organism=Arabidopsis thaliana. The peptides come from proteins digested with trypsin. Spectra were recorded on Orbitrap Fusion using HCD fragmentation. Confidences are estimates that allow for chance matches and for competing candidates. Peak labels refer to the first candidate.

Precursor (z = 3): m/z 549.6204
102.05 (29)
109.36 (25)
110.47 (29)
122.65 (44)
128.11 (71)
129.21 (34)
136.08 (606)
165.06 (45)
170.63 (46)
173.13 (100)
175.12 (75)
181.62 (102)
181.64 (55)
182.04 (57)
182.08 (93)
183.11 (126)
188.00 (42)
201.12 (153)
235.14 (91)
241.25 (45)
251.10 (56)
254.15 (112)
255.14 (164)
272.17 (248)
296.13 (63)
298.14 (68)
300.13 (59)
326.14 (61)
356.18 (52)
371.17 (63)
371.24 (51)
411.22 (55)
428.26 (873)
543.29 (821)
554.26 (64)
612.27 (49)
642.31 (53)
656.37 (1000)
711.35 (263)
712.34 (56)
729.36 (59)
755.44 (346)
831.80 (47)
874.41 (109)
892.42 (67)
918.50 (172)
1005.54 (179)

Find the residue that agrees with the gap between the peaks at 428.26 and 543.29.
With a residue mass of 115.03, aspartate (D) matches the gap of 115.03.

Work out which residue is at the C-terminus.
It is arginine (R).

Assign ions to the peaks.
175.12  y1
272.17  y2
371.24  y3
428.26  y4
543.29  y5
656.37  y6
755.44  y7
918.50  y8
1005.54  y9
201.12  b2
642.31  b8
892.42  b10
255.14  y2-NH3
183.11  b2-H2O
254.15  b3-H2O
554.26  b7-NH3
711.35  b9-H2O
173.13  a2
251.10  int(SY)
300.13  int(AGGN)
136.08  imm. Y

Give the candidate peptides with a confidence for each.
VTAAGGNASYVLDGVPR
Confidence in the match: 99%
Alternative assignments: none close

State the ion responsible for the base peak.
You are looking at y6 at m/z 656.37, which corresponds to the last 6 residues (LDGVPR), charge 1+.

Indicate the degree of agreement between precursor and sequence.
Referenced to the computed m/z of 549.6214, the error is -1.8 ppm.